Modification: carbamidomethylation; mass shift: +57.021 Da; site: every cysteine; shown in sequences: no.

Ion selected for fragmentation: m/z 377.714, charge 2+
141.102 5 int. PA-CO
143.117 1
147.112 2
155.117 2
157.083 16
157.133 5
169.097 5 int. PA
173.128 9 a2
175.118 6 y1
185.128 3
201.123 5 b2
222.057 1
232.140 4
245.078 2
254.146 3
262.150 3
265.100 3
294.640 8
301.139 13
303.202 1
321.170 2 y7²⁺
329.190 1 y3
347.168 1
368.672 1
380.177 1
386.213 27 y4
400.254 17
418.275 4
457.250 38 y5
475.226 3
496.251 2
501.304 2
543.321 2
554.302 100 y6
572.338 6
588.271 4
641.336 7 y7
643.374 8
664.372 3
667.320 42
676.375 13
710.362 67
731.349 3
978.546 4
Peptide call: LSPAGGPR [very high, 99%]
Monoisotopic mass: 753.4133 Da; Share of listed intensity explained: 45%; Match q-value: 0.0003; From protein: Nephrin (NPHS1, O60500); Protein's organism: Homo sapiens; Order not shown by the fragments: G6-P7

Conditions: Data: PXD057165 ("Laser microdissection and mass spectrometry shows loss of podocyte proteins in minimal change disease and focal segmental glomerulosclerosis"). Sample: Homo sapiens. Sample conditions: material: kidney glomeruli (laser-microdissected, FFPE biopsy); clinical group: membranous nephropathy. The digest was prepared with trypsin. Source instrument: Q Exactive.